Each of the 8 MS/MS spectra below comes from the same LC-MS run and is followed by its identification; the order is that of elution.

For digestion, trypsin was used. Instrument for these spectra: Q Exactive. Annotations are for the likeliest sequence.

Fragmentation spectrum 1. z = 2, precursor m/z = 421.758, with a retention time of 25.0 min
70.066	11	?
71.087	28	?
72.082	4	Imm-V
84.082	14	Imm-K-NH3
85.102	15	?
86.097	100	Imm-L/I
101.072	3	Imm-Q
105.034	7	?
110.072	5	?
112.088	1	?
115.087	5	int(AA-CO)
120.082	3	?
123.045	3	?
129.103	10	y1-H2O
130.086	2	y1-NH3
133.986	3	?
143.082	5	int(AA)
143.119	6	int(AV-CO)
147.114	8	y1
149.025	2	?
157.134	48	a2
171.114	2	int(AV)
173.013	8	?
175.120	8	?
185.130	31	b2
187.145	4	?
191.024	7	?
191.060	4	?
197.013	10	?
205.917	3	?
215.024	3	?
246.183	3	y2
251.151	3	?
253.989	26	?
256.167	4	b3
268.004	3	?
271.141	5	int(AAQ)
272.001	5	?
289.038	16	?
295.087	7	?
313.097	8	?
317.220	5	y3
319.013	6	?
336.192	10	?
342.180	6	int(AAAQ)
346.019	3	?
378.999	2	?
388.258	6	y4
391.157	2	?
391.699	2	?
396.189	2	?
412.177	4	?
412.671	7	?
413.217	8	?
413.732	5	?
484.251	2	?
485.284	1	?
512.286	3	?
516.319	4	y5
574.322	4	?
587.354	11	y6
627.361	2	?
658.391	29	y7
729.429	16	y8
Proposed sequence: LAAAQAAVK (high, 99%)
Modified residues: none
Explained intensity: 56%
Bonds covered: 8 of 8
Neutral mass: 841.501 Da

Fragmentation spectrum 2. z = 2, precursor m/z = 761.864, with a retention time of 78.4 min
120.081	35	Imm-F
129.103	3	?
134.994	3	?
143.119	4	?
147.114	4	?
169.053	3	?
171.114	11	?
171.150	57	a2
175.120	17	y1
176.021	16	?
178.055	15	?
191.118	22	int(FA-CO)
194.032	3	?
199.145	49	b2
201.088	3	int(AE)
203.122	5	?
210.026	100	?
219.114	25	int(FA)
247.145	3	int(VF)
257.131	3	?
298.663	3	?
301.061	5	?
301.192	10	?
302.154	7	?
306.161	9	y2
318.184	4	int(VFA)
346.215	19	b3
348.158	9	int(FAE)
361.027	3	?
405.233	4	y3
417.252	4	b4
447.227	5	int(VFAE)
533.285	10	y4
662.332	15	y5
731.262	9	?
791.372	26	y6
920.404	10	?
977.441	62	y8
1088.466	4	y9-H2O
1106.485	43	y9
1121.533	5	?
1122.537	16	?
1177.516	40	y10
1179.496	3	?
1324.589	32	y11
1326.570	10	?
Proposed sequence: VVFAEGEEEQVMR (high, 99%)
Modified residues: none
Explained intensity: 66%
Bonds covered: 10 of 12
Neutral mass: 1521.713 Da

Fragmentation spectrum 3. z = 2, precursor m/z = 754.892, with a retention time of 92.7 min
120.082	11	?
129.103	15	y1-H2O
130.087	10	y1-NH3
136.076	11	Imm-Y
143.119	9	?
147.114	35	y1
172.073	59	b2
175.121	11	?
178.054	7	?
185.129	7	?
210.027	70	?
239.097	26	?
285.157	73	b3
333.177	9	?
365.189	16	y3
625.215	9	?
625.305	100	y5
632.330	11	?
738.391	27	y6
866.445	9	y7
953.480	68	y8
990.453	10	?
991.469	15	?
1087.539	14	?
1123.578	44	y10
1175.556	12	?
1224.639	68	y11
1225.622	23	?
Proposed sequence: NGLTGISQLPYSMK (high, 99%)
Modified residues: none
Explained intensity: 69%
Bonds covered: 9 of 13
Neutral mass: 1507.769 Da

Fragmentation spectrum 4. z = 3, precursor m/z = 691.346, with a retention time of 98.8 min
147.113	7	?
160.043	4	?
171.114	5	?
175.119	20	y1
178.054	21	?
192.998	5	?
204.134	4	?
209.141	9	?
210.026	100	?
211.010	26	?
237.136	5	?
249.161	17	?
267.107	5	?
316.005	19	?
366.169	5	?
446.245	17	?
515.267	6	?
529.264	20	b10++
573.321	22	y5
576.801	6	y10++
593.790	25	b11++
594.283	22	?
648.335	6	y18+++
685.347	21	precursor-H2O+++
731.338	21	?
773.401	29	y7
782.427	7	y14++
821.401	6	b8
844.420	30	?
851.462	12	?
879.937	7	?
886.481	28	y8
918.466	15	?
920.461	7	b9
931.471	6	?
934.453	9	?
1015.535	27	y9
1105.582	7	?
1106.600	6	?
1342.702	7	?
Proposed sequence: EGNAHLAQVHEIAEPMGIR (fairly high, 90%)
Modified residues: none
Explained intensity: 36%
Bonds covered: 9 of 18
Neutral mass: 2071.016 Da

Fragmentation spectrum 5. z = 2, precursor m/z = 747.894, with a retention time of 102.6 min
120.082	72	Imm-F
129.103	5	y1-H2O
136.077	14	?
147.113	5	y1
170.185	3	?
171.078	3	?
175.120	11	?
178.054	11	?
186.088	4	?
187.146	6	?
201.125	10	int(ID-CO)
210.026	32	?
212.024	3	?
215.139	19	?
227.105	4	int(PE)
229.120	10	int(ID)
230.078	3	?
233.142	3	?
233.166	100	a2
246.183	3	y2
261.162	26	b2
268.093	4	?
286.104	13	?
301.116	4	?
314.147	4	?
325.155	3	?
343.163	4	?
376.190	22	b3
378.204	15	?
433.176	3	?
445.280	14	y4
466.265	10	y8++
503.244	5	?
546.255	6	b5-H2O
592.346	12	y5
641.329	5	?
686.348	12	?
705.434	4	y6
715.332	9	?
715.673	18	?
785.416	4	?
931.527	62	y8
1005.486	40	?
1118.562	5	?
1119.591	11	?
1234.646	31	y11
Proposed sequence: FIDSTPELFAQVK (high, 99%)
Modified residues: none
Explained intensity: 59%
Bonds covered: 8 of 12
Neutral mass: 1493.773 Da

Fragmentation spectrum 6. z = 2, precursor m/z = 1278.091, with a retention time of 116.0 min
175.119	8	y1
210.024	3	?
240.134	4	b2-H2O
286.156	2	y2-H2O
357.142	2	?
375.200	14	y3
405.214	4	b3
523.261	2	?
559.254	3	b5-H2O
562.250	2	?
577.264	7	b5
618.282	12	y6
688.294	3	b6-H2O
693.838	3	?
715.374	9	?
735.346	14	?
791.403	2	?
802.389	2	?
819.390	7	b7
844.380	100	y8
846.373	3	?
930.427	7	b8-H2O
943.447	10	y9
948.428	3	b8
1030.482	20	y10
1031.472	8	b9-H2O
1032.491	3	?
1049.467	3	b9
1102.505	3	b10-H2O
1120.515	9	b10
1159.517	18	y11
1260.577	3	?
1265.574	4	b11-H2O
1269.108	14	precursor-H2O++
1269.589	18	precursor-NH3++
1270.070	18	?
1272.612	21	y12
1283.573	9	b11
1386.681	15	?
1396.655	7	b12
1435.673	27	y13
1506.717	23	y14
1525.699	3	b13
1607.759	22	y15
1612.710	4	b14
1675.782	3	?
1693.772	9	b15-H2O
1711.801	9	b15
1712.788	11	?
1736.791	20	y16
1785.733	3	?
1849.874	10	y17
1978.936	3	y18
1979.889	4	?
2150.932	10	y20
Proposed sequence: EKFGDELETAYLESVPEGADAER (high, 99%)
Modified residues: none
Explained intensity: 82%
Bonds covered: 15 of 22
Neutral mass: 2554.167 Da

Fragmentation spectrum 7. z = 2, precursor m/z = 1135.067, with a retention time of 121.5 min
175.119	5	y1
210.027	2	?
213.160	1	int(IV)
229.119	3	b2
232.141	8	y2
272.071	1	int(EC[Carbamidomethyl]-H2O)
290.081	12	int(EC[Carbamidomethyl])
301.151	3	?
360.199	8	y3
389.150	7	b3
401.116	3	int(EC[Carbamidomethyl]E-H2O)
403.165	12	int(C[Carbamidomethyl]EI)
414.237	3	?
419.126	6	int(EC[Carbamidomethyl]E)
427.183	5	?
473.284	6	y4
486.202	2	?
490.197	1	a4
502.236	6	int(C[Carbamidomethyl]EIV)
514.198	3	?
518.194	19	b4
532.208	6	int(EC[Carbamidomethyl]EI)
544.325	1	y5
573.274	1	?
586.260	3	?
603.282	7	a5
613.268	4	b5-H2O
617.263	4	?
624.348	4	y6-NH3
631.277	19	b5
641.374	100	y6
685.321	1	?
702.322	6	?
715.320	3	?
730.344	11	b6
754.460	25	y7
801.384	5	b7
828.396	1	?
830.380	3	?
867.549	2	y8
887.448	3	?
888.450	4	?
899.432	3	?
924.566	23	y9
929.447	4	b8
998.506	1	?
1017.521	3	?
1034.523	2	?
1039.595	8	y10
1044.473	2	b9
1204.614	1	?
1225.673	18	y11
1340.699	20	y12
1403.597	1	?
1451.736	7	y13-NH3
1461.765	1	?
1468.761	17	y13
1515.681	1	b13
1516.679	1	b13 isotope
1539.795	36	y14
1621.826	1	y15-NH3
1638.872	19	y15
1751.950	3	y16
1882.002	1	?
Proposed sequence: VEC[Carbamidomethyl]EIVAQDWDGIIPALQGR (high, 99%)
Modified residues: carbamidomethylation on C3
Explained intensity: 88%
Bonds covered: 18 of 19
Neutral mass: 2268.119 Da

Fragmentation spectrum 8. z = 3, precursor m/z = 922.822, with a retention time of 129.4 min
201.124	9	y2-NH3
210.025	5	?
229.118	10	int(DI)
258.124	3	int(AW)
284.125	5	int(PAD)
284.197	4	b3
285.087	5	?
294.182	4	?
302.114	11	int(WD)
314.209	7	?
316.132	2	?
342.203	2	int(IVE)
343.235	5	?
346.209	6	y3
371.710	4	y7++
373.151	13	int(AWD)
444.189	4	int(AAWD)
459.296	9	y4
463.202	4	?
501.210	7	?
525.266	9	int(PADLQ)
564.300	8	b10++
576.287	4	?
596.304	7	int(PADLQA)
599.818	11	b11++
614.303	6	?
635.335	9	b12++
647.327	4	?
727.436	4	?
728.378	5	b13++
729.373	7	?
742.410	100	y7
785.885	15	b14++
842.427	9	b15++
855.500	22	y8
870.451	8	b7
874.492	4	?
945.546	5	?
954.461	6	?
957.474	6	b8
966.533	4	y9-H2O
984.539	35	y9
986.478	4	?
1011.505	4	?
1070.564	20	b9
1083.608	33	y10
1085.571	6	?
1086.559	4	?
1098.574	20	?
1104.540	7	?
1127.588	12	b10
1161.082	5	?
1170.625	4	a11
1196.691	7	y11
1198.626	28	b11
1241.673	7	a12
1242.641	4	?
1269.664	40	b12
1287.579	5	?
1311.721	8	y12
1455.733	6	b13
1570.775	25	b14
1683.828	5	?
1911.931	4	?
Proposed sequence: ALVWRDESLGAAWDIVEIPADLQAK (high, 99%)
Modified residues: none
Explained intensity: 78%
Bonds covered: 15 of 24
Neutral mass: 2765.444 Da